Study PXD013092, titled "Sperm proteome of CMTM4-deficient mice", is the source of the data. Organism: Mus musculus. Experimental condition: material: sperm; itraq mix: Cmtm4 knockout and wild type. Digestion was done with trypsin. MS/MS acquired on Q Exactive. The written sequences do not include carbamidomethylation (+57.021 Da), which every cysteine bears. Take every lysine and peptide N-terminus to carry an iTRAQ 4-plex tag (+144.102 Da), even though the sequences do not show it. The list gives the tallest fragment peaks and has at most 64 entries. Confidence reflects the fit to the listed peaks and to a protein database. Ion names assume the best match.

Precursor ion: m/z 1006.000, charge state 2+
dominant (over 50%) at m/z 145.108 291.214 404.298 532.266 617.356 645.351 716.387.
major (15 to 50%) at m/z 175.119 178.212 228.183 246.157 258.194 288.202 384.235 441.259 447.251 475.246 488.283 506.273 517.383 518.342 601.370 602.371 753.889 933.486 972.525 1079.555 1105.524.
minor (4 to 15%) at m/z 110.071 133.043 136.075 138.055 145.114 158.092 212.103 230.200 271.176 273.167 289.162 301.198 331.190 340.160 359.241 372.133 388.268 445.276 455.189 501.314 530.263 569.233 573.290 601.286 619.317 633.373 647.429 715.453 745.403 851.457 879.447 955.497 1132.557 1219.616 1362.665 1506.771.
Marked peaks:
291.214  y1 +K
404.298  y2 +L
518.342  y3 +N
633.373  y4 +D
972.525  y7 +PNQ
1132.557  y8 +C
258.194  b1 +I
475.246  b3 +GC
532.266  b4 +G
645.351  b5 +I
716.387  b6 +A
879.447  b7 +Y
501.314  y3-NH3
955.497  y7-NH3
230.200  a1
447.251  a3
617.356  a5
851.457  a7
340.160  internal PNQ
372.133  internal CPN
455.189  internal PNQD
569.233  internal PNQDN
133.043  imm C(cam)
136.075  imm Y
145.108  tag ion
Proposed peptide: IGCGIAYCPNQDNLK
Match confidence: 99%
Mods: only the fixed ones; Chemical formula: C80[13C]6H139N23[15N]2O26S2; Bonds covered: 11 of 14; Organism: Mus musculus; Precursor neutral mass: 2009.985 Da; Order not shown by the fragments: G2-C3, P9-Q11